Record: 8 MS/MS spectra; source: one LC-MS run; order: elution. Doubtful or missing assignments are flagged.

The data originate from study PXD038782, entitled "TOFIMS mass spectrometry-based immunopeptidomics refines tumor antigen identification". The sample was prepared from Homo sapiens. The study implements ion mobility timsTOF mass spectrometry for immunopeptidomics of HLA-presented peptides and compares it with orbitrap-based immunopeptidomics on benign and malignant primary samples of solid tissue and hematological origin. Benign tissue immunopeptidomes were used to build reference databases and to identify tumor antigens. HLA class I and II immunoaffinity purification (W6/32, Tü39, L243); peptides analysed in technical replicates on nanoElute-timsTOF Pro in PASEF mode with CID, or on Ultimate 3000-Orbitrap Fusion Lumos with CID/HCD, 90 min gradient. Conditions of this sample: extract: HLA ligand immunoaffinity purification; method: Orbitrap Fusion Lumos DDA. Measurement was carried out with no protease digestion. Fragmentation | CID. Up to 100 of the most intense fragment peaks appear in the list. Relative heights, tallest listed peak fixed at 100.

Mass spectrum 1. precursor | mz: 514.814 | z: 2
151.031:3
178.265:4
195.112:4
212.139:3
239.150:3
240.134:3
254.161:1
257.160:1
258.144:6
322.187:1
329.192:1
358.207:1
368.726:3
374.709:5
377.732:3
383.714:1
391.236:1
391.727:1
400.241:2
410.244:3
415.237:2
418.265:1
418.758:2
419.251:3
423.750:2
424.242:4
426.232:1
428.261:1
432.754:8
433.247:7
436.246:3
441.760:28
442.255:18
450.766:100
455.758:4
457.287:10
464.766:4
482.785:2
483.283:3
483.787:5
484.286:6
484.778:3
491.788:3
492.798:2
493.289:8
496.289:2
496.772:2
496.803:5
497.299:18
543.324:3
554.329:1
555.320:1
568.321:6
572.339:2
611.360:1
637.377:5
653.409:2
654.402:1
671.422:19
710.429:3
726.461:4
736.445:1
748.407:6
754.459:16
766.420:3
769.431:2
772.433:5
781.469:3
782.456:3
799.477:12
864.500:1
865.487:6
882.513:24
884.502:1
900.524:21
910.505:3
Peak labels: [(418.265, "y4"), (671.422, "y6"), (799.477, "y7"), (400.241, "y7++"), (900.524, "y8"), (450.766, "y8++"), (358.207, "b3"), (611.360, "b5"), (769.431, "b7"), (882.513, "b8"), (441.760, "b8++"), (653.409, "y6-H2O"), (781.469, "y7-H2O"), (782.456, "y7-NH3"), (391.236, "y7-H2O++"), (391.727, "y7-NH3++"), (442.255, "y8-NH3++"), (212.139, "b2-H2O"), (864.500, "b8-H2O"), (865.487, "b8-NH3"), (432.754, "b8-H2O++"), (433.247, "b8-NH3++"), (254.161, "PR internal"), (428.261, "RSAL internal")]
Candidate: KTQPRSALK - 99%
Protein match: Amino acid transporter heavy chain SLC3A1 (SLC3A1, Q07837)
Order taken from the database: P4-R5, S6-A7

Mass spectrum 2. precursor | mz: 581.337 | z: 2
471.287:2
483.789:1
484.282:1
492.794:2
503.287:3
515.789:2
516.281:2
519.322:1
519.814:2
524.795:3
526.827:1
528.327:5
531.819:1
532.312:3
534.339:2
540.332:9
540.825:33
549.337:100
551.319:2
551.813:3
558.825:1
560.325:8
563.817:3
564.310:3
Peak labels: [(534.339, "y4"), (503.287, "y8++"), (515.789, "b8++"), (471.287, "y8-CH4SO++"), (549.337, "precursor-CH4SO++")]
Candidate: RPAM(+15.99)RRVFL - 90%
Protein match: Sterol regulatory element-binding protein 1 (SREBF1, P36956)
Order taken from the database: P2-R5, R6-F8

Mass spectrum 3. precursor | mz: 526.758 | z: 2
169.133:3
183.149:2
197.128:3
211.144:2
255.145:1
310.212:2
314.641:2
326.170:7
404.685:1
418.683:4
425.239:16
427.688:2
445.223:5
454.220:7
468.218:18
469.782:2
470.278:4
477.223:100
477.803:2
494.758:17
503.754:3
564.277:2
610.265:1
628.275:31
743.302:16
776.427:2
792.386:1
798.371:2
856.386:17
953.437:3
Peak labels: [(255.145, "y2"), (628.275, "y5"), (314.641, "y5++"), (743.302, "y6"), (856.386, "y7"), (953.437, "y8"), (477.223, "y8++"), (197.128, "b2"), (310.212, "b3"), (425.239, "b4"), (798.371, "b7"), (468.218, "b8++"), (564.277, "y5-CH4SO"), (610.265, "y5-H2O"), (792.386, "y7-CH4SO"), (445.223, "y8-CH4SO++"), (169.133, "a2"), (494.758, "precursor-CH4SO++"), (183.149, "PL-CO internal"), (211.144, "PL internal"), (326.170, "PLD internal")]
Candidate: VPLDPM(+15.99)EHV - 99%
Protein match: Pumilio homolog 1 (PUM1, Q14671)
Order taken from the database: P5-E7

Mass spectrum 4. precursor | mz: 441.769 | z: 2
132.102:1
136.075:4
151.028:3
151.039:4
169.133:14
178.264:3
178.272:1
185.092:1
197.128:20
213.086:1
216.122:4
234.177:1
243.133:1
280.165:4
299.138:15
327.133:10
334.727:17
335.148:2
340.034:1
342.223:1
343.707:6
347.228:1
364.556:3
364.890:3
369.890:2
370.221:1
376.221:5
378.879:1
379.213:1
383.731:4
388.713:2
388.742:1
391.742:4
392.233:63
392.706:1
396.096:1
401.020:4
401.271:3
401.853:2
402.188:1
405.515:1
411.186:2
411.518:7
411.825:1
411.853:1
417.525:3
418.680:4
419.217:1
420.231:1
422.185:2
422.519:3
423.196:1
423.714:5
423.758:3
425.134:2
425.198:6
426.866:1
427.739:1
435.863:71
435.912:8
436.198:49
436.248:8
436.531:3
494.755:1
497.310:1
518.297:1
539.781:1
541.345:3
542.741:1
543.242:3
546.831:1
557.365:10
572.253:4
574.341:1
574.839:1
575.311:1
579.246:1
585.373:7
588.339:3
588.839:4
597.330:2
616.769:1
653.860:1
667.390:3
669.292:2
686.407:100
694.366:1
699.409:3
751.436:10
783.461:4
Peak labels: [(132.102, "y1"), (686.407, "y6"), (343.707, "y6++"), (783.461, "y7"), (392.233, "y7++"), (197.128, "b2"), (751.436, "b7"), (376.221, "b7++"), (243.133, "y2-H2O"), (169.133, "a2")]
Candidate: VPPKSLEI - 30% / VPPAAITTL - 30%
The evidence is split between these peptides.

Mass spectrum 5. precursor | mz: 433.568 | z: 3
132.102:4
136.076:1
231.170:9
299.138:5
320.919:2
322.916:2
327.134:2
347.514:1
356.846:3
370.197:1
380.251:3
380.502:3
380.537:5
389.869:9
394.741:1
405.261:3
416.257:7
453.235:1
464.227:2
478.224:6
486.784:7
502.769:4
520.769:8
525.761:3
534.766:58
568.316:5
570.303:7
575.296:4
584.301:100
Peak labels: [(132.102, "y1"), (231.170, "y2"), (394.741, "y7++"), (486.784, "y9++"), (568.316, "y10++"), (327.134, "b2"), (478.224, "b8++"), (534.766, "b9++"), (584.301, "b10++"), (525.761, "b9-H2O++"), (575.296, "b10-H2O++"), (299.138, "a2"), (136.076, "imm Y")]
Candidate: YYSPHGHILVL - 99%
Protein match: Eukaryotic translation initiation factor 2A (EIF2A, Q9BY44)
Order taken from the database: S3-P4, H5-I8

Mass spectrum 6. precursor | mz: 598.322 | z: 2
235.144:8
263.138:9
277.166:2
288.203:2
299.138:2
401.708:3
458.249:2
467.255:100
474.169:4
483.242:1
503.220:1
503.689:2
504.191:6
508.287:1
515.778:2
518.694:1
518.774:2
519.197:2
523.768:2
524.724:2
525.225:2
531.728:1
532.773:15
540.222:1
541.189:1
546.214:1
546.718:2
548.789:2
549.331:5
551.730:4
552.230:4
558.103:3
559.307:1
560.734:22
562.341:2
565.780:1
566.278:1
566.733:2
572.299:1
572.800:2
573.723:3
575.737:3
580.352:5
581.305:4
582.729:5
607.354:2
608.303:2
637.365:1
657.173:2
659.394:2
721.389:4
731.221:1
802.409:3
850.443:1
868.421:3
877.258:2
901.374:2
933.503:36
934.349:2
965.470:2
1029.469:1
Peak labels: [(933.503, "y8"), (467.255, "y8++"), (548.789, "y9++"), (263.138, "b2"), (850.443, "b7"), (965.470, "b8"), (483.242, "b8++"), (532.773, "b9++"), (458.249, "y8-H2O++"), (523.768, "b9-H2O++"), (235.144, "a2")]
Candidate: VYPSKQFDVL - 99%
Protein match: ER membrane protein complex subunit 1 (EMC1, Q8N766)
Order taken from the database: P3-F7

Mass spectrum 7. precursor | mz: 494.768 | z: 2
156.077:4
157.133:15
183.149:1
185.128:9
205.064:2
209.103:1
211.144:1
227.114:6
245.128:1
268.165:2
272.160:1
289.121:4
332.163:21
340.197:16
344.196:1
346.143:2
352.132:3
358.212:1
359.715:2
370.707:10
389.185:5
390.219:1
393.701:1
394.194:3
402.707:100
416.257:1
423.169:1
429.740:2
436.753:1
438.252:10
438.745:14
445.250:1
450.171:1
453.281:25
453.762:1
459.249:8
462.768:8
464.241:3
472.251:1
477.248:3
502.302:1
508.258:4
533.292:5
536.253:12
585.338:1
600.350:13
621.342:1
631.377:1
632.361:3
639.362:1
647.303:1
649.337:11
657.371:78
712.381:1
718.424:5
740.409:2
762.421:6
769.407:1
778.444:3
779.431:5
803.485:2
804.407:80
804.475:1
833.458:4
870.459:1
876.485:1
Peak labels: [(156.077, "y1"), (227.114, "y2"), (340.197, "y3"), (453.281, "y4"), (600.350, "y5"), (657.371, "y6"), (804.407, "y7"), (402.707, "y7++"), (459.249, "y8++"), (185.128, "b2"), (332.163, "b3"), (389.185, "b4"), (536.253, "b5"), (649.337, "b6"), (762.421, "b7"), (833.458, "b8"), (209.103, "y2-H2O"), (740.409, "y7-CH4SO"), (370.707, "y7-CH4SO++"), (268.165, "b3-CH4SO"), (472.251, "b5-CH4SO"), (585.338, "b6-CH4SO"), (157.133, "a2"), (508.258, "a5"), (621.342, "a6"), (462.768, "precursor-CH4SO++"), (205.064, "M(+15.99)G internal"), (352.132, "M(+15.99)GF internal")]
Candidate: AIM(+15.99)GFILAH - 99%
Protein match: Amine oxidase [flavin-containing] B (MAOB, P27338)
Order taken from the database: none

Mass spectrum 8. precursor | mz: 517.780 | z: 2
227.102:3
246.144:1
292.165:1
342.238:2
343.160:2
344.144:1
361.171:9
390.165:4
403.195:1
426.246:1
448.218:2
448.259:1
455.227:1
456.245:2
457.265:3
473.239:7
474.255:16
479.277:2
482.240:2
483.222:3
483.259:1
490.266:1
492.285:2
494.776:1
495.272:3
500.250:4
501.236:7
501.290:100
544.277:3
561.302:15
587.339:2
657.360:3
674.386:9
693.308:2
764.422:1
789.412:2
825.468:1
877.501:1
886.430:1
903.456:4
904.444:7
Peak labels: [(246.144, "y2"), (361.171, "y3"), (474.255, "y4"), (587.339, "y5"), (448.218, "b4"), (561.302, "b5"), (674.386, "b6"), (789.412, "b7"), (903.456, "b8"), (343.160, "y3-H2O"), (344.144, "y3-NH3"), (456.245, "y4-H2O"), (904.444, "y8-NH3"), (544.277, "b5-NH3"), (657.360, "b6-NH3"), (886.430, "b8-NH3")]
Candidate: LYGNIIDNL - 99%
Protein match: Isocitrate dehydrogenase [NAD] subunit beta, mitochondrial (IDH3B, O43837)
Order taken from the database: L1-N4